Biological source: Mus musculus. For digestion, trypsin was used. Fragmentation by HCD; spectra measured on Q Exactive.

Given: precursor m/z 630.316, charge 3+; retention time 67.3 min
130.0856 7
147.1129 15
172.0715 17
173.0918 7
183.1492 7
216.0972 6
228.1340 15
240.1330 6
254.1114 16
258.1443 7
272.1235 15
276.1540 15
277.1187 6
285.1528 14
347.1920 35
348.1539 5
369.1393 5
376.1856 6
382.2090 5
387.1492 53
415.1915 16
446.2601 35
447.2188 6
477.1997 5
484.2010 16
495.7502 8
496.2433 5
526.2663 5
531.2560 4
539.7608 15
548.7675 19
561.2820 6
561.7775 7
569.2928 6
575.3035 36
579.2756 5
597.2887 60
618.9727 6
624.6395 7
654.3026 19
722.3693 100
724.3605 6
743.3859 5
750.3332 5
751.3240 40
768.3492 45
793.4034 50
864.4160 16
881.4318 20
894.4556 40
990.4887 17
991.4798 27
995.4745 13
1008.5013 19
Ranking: {"[+27.9949]-KDDPIGNLNTAFEVAEK": "90%"}
Mods: formylation on the N-terminus; Chemical formula: C82H129N21O30; Theoretical neutral mass: 1887.9214 Da; Matched intensity: 93%; Bond coverage: 15 of 16; Organism: Mus musculus
Ions assigned: 130.09 (y1-NH3) | 147.11 (y1) | 172.07 (int. GN) | 173.09 (int. TA) | 216.10 (int. NT) | 228.13 (int. NL) | 254.11 (b2-H2O) | 258.14 (y2-H2O) | 272.12 (b2) | 276.15 (y2) | 277.12 (int. FE) | 285.15 (int. IGN) | 347.19 (y3) | 348.15 (int. AFE) | 369.14 (b3-H2O) | 376.19 (int. FEV) | 382.21 (int. PIGN) | 387.15 (b3) | 446.26 (y4) | 447.22 (int. AFEV) | 484.20 (b4) | 495.75 (y9-H2O++) | 496.24 (y9-NH3++) | 539.76 (b10-H2O++) | 548.77 (b10++) | 569.29 (a5) | 575.30 (y5) | 579.28 (b5-H2O) | 597.29 (b5) | 624.64 (precursor-NH3+++) | 654.30 (b6) | 722.37 (y6) | 743.39 (y14-NH3++) | 750.33 (b7-H2O) | 751.32 (b7-NH3) | 768.35 (b7) | 793.40 (y7) | 864.42 (b8-NH3) | 881.43 (b8) | 894.46 (y8) | 990.49 (y9-H2O) | 991.48 (y9-NH3) | 995.47 (b9) | 1008.50 (y9)